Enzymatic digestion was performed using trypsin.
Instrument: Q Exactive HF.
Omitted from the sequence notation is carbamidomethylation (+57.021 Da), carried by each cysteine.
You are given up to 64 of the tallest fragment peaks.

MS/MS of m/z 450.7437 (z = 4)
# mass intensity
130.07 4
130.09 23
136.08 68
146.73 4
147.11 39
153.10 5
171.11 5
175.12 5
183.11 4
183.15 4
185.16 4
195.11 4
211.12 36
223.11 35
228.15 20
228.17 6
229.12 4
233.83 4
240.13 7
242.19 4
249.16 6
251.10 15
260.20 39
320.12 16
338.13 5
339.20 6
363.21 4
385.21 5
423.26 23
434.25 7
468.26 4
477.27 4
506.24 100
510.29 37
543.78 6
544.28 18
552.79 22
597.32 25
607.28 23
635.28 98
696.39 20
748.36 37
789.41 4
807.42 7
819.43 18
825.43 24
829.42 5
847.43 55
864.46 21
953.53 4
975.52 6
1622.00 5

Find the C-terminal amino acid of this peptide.
Lysine (K)

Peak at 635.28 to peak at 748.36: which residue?
The gap equals 113.08 and corresponds to leucine or isoleucine (L/I), which has a residue mass of 113.08.

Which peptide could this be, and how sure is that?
{"ARYDEIVKEVSSYLK": "99%"}

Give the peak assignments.
147.11 y1+, 260.20 y2+, 423.26 y3+, 510.29 y4+, 597.32 y5+, 696.39 y6+, 825.43 y7+, 953.53 y8+, 477.27 y8++, 228.15 b2+, 506.24 b4+, 635.28 b5+, 748.36 b6+, 847.43 b7+, 975.52 b8+, 552.79 b9++, 130.09 y1-NH3+, 242.19 y2-H2O+, 807.42 y7-H2O+, 468.26 y8-H2O++, 211.12 b2-NH3+, 829.42 b7-H2O+, 543.78 b9-H2O++, 363.21 a3+, 607.28 a5+, 819.43 a7+, 223.11 int. SY-CO, 228.17 int. VK, 229.12 int. EV, 251.10 int. SY, 320.12 int. SSY-H2O, 338.13 int. SSY, 136.08 Imm-Y

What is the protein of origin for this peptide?
Elongation factor 1-alpha (KK1_036090, A0A151RIW9), residues 165 to 179 (shared; other genes: 3).

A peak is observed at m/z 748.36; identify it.
The peak at m/z 748.36 belongs to b6+, i.e. the first 6 residues (ARYDEI), charge 1+.

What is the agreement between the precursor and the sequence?
The calculated m/z comes out at 450.7439, for an error of -0.5 ppm.

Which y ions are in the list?
y1, y2, y3, y4, y5, y6, y7 and y8.